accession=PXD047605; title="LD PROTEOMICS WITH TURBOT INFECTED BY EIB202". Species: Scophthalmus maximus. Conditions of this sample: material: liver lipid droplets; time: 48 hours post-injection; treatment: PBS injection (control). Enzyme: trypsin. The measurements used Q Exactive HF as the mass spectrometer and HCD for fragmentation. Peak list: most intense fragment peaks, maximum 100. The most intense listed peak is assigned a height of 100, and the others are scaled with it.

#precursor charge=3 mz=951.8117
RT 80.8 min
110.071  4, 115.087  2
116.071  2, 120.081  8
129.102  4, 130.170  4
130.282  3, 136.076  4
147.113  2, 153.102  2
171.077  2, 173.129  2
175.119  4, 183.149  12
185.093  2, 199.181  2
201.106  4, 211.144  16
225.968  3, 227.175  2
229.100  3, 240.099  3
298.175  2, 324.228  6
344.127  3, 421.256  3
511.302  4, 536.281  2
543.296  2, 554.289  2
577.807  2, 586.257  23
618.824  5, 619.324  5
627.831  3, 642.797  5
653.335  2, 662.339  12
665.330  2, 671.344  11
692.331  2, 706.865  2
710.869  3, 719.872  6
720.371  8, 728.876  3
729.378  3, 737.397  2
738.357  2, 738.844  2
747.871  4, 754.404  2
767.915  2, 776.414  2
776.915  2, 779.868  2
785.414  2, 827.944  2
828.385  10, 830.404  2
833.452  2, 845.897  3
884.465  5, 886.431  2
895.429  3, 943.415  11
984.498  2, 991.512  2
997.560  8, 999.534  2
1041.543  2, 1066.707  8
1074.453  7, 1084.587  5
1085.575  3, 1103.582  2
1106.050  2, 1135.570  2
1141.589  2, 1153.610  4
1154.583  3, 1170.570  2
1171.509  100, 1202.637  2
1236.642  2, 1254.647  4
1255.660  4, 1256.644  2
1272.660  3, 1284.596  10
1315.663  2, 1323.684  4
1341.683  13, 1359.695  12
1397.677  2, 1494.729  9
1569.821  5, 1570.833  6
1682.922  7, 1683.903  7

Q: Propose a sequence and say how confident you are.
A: IIFHPEFLSSTSPLLPMDYEDFVR, 0.99

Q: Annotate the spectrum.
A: H immonium (110.071), F immonium (120.081), Y immonium (136.076), y1 (175.119), int(PL-28) (183.149), int(SP) (185.093), a2 (199.181), int(PM-28) (201.106), int(PL) (211.144), b2 (227.175), int(PM) (229.100), int(SPL) (298.175), int(PLL) (324.228), int(PMD) (344.127), y3 (421.256), b4 (511.302), y4 (536.281), y9^2+ (586.257), b11-18^2+ (627.831), y10^2+ (642.797), y5 (665.330), b12-18^2+ (671.344), b13-18^2+ (719.872), b13-18^2+ 13C (720.371), b13^2+ (728.876), b13^2+ 13C (729.378), b6 (737.397), y12^2+ (747.871), b14-18^2+ (776.414), b14-18^2+ 13C (776.915), b14^2+ (785.414), y6 (828.385), b7 (884.465), y7 (943.415), b8 (997.560), y8 (1074.453), b9 (1084.587), b10-18 (1153.610), y9 (1171.509), b11-18 (1254.647), b11-18 13C (1255.660), b11 (1272.660), y10 (1284.596), b12-18 (1341.683), b12 (1359.695), y11 (1397.677), y12 (1494.729), b14 (1569.821), b14 13C (1570.833), b15 (1682.922)

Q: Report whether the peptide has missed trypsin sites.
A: The peptide contains none.